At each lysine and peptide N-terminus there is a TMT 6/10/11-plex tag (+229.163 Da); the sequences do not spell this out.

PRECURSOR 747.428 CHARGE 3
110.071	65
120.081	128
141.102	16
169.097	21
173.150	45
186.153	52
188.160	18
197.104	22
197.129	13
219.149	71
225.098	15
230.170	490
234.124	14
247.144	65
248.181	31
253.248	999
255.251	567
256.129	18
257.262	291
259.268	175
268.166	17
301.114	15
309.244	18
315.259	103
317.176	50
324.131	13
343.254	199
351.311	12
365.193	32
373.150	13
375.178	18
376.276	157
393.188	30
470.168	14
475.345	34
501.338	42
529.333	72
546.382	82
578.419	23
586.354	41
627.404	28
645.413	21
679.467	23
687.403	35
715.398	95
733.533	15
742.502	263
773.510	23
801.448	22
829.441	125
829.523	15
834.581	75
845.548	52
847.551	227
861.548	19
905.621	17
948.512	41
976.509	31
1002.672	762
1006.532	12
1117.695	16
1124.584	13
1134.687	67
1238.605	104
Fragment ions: 120.08 [immonium F], 230.17 [tag ion], 301.11 [internal GEN], 315.26 [a1], 343.25 [b1], 373.15 [internal WGE], 376.28 [y1], 501.34 [a2], 529.33 [b2], 586.35 [b3], 627.40 [internal PATK], 687.40 [a4], 715.40 [b4], 733.53 [y2], 801.45 [a5], 829.44 [b5], 834.58 [y3], 905.62 [y4], 948.51 [a6], 976.51 [b6], 1002.67 [y5], 1117.70 [y6], 1238.61 [b8]
Leading candidate: LWGENFFDPATKK 99%
Modifications: only the fixed ones | Formula: C98[13C]12H165N20[15N]3O26 | Explained intensity: 42% | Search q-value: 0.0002 | Order not shown by the fragments: none

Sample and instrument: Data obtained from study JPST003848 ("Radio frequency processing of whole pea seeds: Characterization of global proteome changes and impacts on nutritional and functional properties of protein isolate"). Sample species: Lathyrus oleraceus subsp. oleraceus. Experimental condition: material: seed protein isolate. Proteolysis: trypsin. Mass spectrometer used: Q Exactive.